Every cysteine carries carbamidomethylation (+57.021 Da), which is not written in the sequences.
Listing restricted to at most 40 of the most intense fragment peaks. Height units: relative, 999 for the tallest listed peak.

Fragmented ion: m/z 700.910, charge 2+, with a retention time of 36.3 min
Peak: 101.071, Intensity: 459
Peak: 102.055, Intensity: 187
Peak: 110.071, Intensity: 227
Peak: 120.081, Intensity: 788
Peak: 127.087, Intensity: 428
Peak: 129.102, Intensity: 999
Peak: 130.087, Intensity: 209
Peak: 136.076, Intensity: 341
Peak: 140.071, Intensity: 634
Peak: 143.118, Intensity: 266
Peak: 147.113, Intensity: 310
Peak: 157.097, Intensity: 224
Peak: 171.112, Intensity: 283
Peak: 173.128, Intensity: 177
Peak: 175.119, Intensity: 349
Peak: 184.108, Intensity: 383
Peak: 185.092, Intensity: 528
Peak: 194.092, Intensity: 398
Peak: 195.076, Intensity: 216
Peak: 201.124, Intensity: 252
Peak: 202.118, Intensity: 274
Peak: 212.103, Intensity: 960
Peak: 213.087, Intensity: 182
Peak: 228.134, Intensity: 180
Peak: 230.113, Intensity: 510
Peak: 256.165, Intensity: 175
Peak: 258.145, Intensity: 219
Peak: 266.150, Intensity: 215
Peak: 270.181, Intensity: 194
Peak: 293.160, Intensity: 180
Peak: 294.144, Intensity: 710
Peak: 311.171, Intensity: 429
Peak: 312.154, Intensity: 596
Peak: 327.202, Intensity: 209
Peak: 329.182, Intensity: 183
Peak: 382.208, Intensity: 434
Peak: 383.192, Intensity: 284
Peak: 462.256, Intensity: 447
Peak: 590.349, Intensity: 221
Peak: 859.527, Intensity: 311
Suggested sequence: not identified

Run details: The digesting enzyme was trypsin. Fragmentation was done with HCD.